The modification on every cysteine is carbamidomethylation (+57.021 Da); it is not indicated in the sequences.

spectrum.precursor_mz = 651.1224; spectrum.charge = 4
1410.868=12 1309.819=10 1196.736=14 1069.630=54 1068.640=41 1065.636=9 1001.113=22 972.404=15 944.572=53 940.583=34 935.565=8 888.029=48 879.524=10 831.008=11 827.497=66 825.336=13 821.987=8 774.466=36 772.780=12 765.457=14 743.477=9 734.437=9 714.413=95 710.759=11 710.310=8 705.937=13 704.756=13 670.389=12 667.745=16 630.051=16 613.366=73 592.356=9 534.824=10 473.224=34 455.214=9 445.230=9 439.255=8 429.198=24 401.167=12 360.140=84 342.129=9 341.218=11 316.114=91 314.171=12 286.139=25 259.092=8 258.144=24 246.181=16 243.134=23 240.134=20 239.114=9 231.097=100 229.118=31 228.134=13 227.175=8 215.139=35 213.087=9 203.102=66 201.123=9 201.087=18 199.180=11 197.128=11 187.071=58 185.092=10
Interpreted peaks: 246.181 y2 +VK | 743.477 y6 | 1068.640 y9 +PID | 534.824 y9²⁺ | 1196.736 y10 +K | 1309.819 y11 +I | 1410.868 y12 +T | 705.937 y12²⁺ | 774.466 y13²⁺ +H | 831.008 y14²⁺ +I | 888.029 y15²⁺ +N | 592.356 y15³⁺ | 944.572 y16²⁺ +I | 630.051 y16³⁺ | 1001.113 y17²⁺ +I | 667.745 y17³⁺ | 1065.636 y18²⁺ +E | 710.759 y18³⁺ | 734.437 y19³⁺ +A | 772.780 y20³⁺ +D | 286.139 b3 +DGI | 401.167 b4 +D | 765.457 y13-H2O²⁺ | 879.524 y15-NH3²⁺ | 935.565 y16-H2O²⁺ | 258.144 a3 | 314.171 internal-AEI | 316.114 internal-DAE | 341.218 internal-IIN | 429.198 internal-IDAE
Suggested sequence: DGIDAEIINIHTIKPIDRELVVK
Confidence: near certain
Modifications: none
Calculated mass: 2600.4538 Da
Matched intensity: 38%
Bond coverage: 14 of 22
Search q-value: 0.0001
Precursor neutral mass: 2600.460 Da
Order not shown by the fragments: D1-I3, P15-D17, R18-V21, V22-K23

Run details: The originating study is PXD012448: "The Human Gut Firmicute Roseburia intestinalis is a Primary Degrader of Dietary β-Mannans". Sample species: Roseburia intestinalis L1-82. Mid-exponential cultures; bead-beating lysis, TCA precipitation, SDS-PAGE cut into five slices, in-gel tryptic digestion, C18 ZipTip desalting; nanoLC-MS/MS on Q Exactive; MaxQuant label-free quantification. Experimental condition: strain: L1-82; genome: PRJNA30005; medium: YCFA with 0.5% glucose; time: mid-exponential phase. Peptides were generated by digestion with trypsin. Precursors were fragmented using HCD; instrument: Q Exactive.